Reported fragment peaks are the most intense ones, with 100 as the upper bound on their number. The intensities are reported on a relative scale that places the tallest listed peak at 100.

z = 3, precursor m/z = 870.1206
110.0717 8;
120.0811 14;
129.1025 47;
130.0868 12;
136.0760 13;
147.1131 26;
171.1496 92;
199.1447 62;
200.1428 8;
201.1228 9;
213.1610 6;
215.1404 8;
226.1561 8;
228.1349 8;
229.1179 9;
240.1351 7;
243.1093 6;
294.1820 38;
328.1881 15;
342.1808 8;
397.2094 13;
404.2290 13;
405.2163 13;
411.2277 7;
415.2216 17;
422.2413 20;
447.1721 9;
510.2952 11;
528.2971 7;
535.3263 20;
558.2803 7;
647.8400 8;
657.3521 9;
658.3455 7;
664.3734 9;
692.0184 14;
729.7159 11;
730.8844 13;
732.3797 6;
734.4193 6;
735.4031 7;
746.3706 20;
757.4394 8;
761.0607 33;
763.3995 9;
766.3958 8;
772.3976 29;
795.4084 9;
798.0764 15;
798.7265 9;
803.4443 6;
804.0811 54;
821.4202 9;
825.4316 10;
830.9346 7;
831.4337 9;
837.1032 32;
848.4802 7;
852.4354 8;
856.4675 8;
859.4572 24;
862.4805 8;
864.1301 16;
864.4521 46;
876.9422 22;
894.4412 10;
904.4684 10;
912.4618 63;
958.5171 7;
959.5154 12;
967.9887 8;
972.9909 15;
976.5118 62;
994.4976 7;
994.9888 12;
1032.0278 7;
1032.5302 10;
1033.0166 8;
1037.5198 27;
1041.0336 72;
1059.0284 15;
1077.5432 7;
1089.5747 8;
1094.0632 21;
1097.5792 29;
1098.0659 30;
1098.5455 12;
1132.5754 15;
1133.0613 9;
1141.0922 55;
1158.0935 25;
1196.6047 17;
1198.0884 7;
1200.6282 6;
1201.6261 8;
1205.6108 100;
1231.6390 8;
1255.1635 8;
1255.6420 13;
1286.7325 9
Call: VVESLEKAYENIREFHEIQFK
ID confidence: firm
PTMs: none | Elemental formula: C119H182N30O36 | Calculated mass: 2607.3333 Da | Intensity explained: 73% | Bond coverage: 18 of 20 | Protein match: Histidinol dehydrogenase (hisD, P60862) | Location: 80-100 | Precursor neutral mass: 2607.340 Da | Order not fixed by the main ion series: N11-R13
Peak identities: 110.0717 [Imm-H], 120.0811 [Imm-F], 129.1025 [y1-18], 130.0868 [y1-17], 136.0760 [Imm-Y], 147.1131 [y1], 171.1496 [a2], 199.1447 [b2], 201.1228 [internal SL], 228.1349 [internal NI], 229.1179 [internal VE], 294.1820 [y2], 328.1881 [b3], 397.2094 [b4-18], 404.2290 [y3-18], 405.2163 [y3-17], 415.2216 [b4], 422.2413 [y3], 510.2952 [b5-18], 528.2971 [b5], 535.3263 [y4], 657.3521 [b6], 664.3734 [y5], 730.8844 [y11^2+], 761.0607 [y18^3+], 795.4084 [y12^2+], 804.0811 [y19^3+], 830.9346 [b14^2+], 831.4337 [b14^2+ isotope], 837.1032 [y20^3+], 856.4675 [b8], 864.1301 [parent-18^3+], 864.4521 [parent-17^3+], 876.9422 [y13^2+], 904.4684 [b15^2+], 912.4618 [y14^2+], 967.9887 [y15-17^2+], 972.9909 [b16^2+], 976.5118 [y15^2+], 1032.0278 [y16-18^2+], 1032.5302 [y16-17^2+], 1037.5198 [b17^2+], 1041.0336 [y16^2+], 1077.5432 [y8], 1094.0632 [b18^2+], 1097.5792 [y17^2+], 1132.5754 [y18-17^2+], 1141.0922 [y18^2+], 1158.0935 [b19^2+], 1196.6047 [y19-18^2+], 1205.6108 [y19^2+], 1231.6390 [b20^2+], 1255.1635 [y20^2+]
Apparently also in the isolation window: TTDELPKPSPNLINQVIGQDEAVK (3+), giving 447.1721 [b4], 746.3706 [y7], 859.4572 [y8], 1200.6282 [y11]

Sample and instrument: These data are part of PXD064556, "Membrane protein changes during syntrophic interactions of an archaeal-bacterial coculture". The study's record names Nitratidesulfovibrio vulgaris str. Hildenborough and Methanococcus maripaludis S2. Digest: trypsin. Run on Orbitrap Exploris 480, fragmented with HCD.